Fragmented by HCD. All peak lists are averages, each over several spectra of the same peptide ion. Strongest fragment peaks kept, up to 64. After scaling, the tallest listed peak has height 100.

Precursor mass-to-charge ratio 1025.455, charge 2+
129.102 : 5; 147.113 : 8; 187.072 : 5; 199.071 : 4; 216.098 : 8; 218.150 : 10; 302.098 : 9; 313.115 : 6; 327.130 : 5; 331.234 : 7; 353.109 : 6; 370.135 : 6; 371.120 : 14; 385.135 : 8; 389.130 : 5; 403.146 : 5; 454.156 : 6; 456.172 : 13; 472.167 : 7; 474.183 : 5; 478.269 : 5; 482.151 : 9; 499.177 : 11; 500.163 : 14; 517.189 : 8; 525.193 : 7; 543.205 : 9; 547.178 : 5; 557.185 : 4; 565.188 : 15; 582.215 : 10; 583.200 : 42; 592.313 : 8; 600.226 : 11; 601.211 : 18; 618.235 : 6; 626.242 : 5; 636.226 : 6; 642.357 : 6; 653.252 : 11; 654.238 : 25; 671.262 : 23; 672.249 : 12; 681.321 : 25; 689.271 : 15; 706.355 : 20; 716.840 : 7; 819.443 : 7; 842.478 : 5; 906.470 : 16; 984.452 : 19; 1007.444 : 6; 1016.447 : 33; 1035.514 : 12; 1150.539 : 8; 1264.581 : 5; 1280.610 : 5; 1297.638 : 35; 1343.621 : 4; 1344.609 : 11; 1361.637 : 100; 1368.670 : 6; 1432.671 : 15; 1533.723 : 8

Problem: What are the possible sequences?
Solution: QSN(+0.98)GETAPNDESINNM(+15.99)LAK [almost certain]

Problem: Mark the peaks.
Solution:
- y1-H2O, 129.102
- y1, 147.113
- internal-GE, 187.072
- b2-NH3, 199.071
- b2, 216.098
- y2, 218.150
- internal-N(+0.98)GE, 302.098
- b3-H2O, 313.115
- internal-PND, 327.130
- y3, 331.234
- b4-H2O, 370.135
- b4-NH3, 371.120
- internal-SN(+0.98)GE, 389.130
- internal-N(+0.98)GET, 403.146
- internal-PNDE, 456.172
- y4, 478.269
- b5-H2O, 499.177
- b5-NH3, 500.163
- b5, 517.189
- internal-PNDES, 543.205
- y5, 592.313
- b6-H2O, 600.226
- b6-NH3, 601.211
- b6, 618.235
- y6-CH4SO, 642.357
- b7-H2O, 671.262
- b7-NH3, 672.249
- y12²⁺, 681.321
- b7, 689.271
- y6, 706.355
- y13²⁺, 716.840
- y7, 819.443
- y8-CH4SO, 842.478
- y8, 906.470
- p-H2O²⁺, 1016.447
- y9, 1035.514
- y10, 1150.539
- y11, 1264.581
- y12-CH4SO, 1297.638
- y12-H2O, 1343.621
- y12, 1361.637
- y13-CH4SO, 1368.670
- y13, 1432.671
- y14, 1533.723

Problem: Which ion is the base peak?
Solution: m/z 1361.637 is due to y12, that is, the last 12 residues (PNDESINNMLAK), charge 1+.